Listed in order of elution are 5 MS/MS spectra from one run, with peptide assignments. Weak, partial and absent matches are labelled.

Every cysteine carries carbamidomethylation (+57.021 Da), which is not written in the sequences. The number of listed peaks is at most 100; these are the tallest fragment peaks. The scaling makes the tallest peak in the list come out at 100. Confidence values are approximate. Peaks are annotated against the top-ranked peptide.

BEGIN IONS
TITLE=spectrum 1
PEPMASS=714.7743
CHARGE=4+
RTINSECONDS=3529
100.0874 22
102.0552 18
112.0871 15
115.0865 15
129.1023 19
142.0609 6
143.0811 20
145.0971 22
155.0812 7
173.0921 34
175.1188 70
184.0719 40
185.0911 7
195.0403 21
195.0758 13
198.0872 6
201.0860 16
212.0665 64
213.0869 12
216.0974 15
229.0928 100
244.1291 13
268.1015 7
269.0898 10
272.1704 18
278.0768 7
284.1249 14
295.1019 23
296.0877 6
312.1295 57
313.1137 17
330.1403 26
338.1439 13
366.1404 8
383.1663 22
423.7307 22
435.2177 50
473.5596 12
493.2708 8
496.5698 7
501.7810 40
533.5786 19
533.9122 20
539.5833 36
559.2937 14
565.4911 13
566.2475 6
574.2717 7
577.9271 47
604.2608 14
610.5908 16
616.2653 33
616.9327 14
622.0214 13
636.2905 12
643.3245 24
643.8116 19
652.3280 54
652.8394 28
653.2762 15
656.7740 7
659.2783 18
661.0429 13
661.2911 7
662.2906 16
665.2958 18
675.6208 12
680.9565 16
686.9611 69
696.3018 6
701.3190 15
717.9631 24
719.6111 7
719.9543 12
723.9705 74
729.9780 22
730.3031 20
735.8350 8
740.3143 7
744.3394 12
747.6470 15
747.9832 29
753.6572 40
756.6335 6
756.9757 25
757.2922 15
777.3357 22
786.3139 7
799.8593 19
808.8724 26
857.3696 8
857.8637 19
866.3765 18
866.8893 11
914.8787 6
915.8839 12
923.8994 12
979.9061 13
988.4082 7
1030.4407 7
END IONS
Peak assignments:
- 175.1188: y1
- 423.7307: y9++
- 501.7810: y10++
- 559.2937: y11++
- 652.3280: y13++
- 435.2177: y13+++
- 473.5596: y14+++
- 857.8637: y16++
- 610.5908: y17+++
- 229.0928: b2
- 330.1403: b3
- 493.2708: y10-NH3++
- 643.3245: y13-H2O++
- 643.8116: y13-NH3++
- 808.8724: y16-H3PO4++
- 866.3765: y17-H3PO4++
- 923.8994: y18-H3PO4++
- 212.0665: b2-NH3
- 312.1295: b3-H2O
- 313.1137: b3-NH3
- 383.1663: b4-H2O
- 198.0872: GGT-H2O internal
- 216.0974: GGT internal
- 244.1291: TAA internal
- 102.0552: E immonium
- 112.0871: R-NH3 immonium
ID: NNTAAET(ph)EDDES(ph)DGEDRGGGTSGVRR selected as M+1
Conf.: 95%
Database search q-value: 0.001 | Observed mass: 2855.068 Da (M+1 peak) | Order taken from the database: A4-D9, E11-S12, G14-E15, G18-R25

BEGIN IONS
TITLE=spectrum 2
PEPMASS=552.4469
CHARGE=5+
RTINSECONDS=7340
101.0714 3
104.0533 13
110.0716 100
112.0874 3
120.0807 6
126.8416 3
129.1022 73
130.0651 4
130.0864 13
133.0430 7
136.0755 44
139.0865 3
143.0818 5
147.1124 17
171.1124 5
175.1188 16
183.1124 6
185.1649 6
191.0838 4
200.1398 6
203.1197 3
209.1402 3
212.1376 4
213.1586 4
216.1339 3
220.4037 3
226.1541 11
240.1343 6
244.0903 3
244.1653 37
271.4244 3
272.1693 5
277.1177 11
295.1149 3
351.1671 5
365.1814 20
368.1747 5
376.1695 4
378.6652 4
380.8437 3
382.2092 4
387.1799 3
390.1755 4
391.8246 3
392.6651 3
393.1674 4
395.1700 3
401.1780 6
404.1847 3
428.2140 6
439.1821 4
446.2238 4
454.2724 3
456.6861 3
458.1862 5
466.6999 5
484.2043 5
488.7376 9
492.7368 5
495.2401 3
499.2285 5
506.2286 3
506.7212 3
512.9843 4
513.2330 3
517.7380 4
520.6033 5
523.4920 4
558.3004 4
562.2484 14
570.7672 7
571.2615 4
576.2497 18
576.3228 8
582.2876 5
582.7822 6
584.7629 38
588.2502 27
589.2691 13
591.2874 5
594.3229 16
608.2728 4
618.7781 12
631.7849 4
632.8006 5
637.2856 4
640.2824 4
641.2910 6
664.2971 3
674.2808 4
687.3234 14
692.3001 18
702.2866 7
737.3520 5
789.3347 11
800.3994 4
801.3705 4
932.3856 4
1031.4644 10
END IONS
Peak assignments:
- 147.1124: y1
- 244.1653: y2
- 692.3001: y6
- 576.2497: y14+++
- 664.2971: b5
- 401.1780: b6++
- 932.3856: b7
- 466.6999: b7++
- 1031.4644: b8
- 584.7629: b9++
- 390.1755: b9+++
- 129.1022: y1-H2O
- 130.0864: y1-NH3
- 226.1541: y2-H2O
- 594.3229: y6-H3PO4
- 640.2824: y11-H3PO4++
- 240.1343: b2-NH3
- 120.0807: b2-H2O++
- 484.2043: b4-NH3
- 392.6651: b6-NH3++
- 458.1862: b7-NH3++
- 185.1649: LV-CO internal
- 213.1586: LV internal
- 244.0903: QD internal
- 368.1747: HMV internal
- 101.0714: Q immonium
- 104.0533: M immonium
- 110.0716: H immonium
- 112.0874: R-NH3 immonium
- 133.0430: C(cam) immonium
- 136.0755: Y immonium
- 393.1674: b6-NH3++ 13C
ID: KQDEYHMVHLVCTSRT(ph)PPSS(ph)PK selected as M+1
Conf.: 30%
Competing matches: KQDEYHMVHLVCTS(ph)RTPPSS(ph)PK selected as M+1 [20%]; KQDEYHMVHLVCT(ph)SRTPPSS(ph)PK selected as M+1 [15%]; KQDEYHMVHLVCTSRT(ph)PPS(ph)SPK selected as M+1 [10%]; something else [25%]
The peaks do not settle the modification site.
Observed mass: 2757.198 Da (M+1 peak)

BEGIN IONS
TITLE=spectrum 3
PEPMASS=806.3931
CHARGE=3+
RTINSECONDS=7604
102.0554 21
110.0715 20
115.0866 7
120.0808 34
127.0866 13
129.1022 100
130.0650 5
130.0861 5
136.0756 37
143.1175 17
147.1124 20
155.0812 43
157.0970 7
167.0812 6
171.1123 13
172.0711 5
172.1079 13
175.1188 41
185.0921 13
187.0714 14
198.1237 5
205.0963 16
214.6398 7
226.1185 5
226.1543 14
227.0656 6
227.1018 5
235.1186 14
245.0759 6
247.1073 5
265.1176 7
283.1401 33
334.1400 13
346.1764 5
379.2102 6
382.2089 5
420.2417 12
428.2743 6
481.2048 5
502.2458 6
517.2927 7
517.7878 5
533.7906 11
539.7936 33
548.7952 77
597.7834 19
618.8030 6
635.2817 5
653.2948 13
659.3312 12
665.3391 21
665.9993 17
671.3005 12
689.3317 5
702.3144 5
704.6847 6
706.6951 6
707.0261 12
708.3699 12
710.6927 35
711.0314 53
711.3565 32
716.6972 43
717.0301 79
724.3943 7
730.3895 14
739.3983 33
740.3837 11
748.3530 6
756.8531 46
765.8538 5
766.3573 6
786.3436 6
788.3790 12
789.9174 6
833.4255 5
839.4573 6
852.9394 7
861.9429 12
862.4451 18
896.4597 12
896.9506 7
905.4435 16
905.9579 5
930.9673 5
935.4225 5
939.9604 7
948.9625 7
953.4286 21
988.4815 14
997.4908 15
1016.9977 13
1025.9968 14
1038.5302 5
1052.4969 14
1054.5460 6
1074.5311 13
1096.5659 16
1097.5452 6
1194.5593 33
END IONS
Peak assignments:
- 175.1188: y1
- 428.2743: y3
- 214.6398: y3++
- 1194.5593: y11
- 597.7834: y11++
- 788.3790: y15++
- 171.1123: b2
- 548.7952: y11-H3PO4++
- 739.3983: y15-H3PO4++
- 789.9174: y16-H3PO4++
- 861.9429: y18-H3PO4++
- 1074.5311: y23-H3PO4++
- 143.1175: a2
- 226.1185: APG internal
- 283.1401: PGQ internal
- 382.2089: PGQV internal
- 862.4451: y18-H3PO4++ 13C
ID: VAPGPSSGSTPGQVPGSSALSS(ph)PRR selected as M+1
Conf.: 65%
Competing matches: VAPGPSSGSTPGQVPGSSALS(ph)SPRR selected as M+1 [10%]; VAPGPSSGSTPGQVPGSS(ph)ALSSPRR selected as M+1 [10%]; VAPGPSSGSTPGQVPGS(ph)SALSSPRR selected as M+1 [10%]
The peaks do not settle the modification site.
Observed mass: 2416.157 Da (M+1 peak)

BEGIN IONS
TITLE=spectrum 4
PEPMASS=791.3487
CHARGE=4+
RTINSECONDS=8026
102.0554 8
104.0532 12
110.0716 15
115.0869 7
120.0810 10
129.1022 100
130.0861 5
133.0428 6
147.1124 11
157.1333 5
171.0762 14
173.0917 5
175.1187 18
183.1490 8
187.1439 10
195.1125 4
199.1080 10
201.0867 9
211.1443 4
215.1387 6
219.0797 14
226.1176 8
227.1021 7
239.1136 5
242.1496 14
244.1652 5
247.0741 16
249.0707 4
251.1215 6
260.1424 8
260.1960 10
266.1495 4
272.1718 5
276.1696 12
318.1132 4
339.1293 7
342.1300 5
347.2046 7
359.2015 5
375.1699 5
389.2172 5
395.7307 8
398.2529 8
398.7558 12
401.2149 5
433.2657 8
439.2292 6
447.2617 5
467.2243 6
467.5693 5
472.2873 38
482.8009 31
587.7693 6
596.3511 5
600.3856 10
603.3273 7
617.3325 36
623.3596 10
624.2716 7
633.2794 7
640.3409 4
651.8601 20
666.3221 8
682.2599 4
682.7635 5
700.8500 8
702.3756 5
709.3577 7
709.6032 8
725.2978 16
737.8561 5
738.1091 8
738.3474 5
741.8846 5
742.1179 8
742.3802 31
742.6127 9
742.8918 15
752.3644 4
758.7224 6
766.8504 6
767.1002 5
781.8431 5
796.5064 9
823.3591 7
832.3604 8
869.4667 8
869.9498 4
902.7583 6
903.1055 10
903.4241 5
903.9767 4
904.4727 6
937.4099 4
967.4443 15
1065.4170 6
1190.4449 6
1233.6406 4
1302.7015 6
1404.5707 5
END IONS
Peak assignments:
- 175.1187: y1
- 472.2873: y4
- 600.3856: y5
- 796.5064: y7
- 398.7558: y7++
- 260.1424: b2
- 375.1699: b3
- 624.2716: b10++
- 725.2978: b12++
- 781.8431: b13++
- 832.3604: b14++
- 433.2657: y8-H3PO4++
- 482.8009: y9-H3PO4++
- 700.8500: y13-H3PO4++
- 823.3591: b14-H2O++
- 102.0554: E immonium
- 104.0532: M immonium
ID: MKDNEEREQSSDLTPS(ph)GDVS(ph)PVKPLSR selected as M+1
Conf.: 70%
Competing matches: MKDNEEREQSSDLT(ph)PSGDVS(ph)PVKPLSR selected as M+1 [20%]
The peaks do not settle the modification site.
Observed mass: 3161.366 Da (M+1 peak)

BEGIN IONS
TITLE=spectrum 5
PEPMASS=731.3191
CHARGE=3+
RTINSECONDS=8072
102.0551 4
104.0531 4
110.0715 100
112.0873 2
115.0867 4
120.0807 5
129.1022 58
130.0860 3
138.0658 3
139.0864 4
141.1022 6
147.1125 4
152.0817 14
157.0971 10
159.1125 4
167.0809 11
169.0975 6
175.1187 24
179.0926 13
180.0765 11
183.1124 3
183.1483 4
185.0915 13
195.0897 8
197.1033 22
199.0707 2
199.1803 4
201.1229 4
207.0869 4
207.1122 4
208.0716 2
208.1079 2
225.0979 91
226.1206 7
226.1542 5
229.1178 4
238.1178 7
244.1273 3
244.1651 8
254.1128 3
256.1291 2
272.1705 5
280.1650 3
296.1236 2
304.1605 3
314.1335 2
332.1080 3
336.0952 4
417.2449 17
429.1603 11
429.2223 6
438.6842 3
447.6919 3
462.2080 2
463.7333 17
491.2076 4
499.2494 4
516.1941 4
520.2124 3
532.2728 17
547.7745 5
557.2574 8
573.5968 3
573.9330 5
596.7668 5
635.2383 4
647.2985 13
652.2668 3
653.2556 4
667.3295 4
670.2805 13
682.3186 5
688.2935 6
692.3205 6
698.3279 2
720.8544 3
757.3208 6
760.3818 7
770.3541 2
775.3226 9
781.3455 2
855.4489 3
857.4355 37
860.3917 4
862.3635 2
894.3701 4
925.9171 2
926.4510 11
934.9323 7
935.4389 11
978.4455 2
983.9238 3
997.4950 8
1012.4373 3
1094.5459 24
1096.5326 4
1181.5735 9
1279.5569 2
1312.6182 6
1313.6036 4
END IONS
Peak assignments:
- 175.1187: y1
- 304.1605: y2
- 417.2449: y3
- 532.2728: y4
- 647.2985: y5
- 760.3818: y6
- 857.4355: y7
- 429.2223: y7++
- 596.7668: y10++
- 1279.5569: y11
- 983.9238: y17++
- 225.0979: b2
- 653.2556: b6
- 781.3455: b7
- 926.4510: y8-H3PO4
- 463.7333: y8-H3PO4++
- 997.4950: y9-H3PO4
- 499.2494: y9-H3PO4++
- 1094.5459: y10-H3PO4
- 547.7745: y10-H3PO4++
- 1181.5735: y11-H3PO4
- 1312.6182: y12-H3PO4
- 720.8544: y13-H3PO4++
- 934.9323: y17-H3PO4++
- 978.4455: y18-H3PO4++
- 207.0869: b2-H2O
- 520.2124: b5-H2O
- 635.2383: b6-H2O
- 894.3701: b8-H2O
- 447.6919: b8-H2O++
- 491.2076: b9-H2O++
- 197.1033: a2
- 698.3279: parent-H3PO4+++
- 141.1022: PA-CO internal
- 157.0971: SP-CO internal
- 167.0809: SP-H2O internal
- 169.0975: PA internal
- 185.0915: SP internal
- 201.1229: ID-CO internal
- 229.1178: ID internal
- 238.1178: SPA-H2O internal
- 244.1273: DK internal
- 256.1291: SPA internal
- 296.1236: PSE-H2O internal
- 314.1335: PSE internal
- 332.1080: SED internal
- 336.0952: PAS(ph) internal
- 429.1603: PSED internal
- 557.2574: PSEDK internal
- 688.2935: PSEDKM internal
- 102.0551: E immonium
- 104.0531: M immonium
- 110.0715: H immonium
- 112.0873: R-NH3 immonium
- 935.4389: y17-H3PO4++ 13C
ID: HSPSEDKMSPAS(ph)PIDDIER selected as M+1
Conf.: 99%
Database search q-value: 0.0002 | Observed mass: 2190.935 Da (M+1 peak) | Order taken from the database: H1-S2, P3-D6, P10-S12

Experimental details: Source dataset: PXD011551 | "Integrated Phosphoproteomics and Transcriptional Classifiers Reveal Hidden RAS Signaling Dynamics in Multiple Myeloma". Biological source: Homo sapiens. The peptides result from digestion with trypsin. How were the spectra acquired? On Q Exactive Plus, using HCD.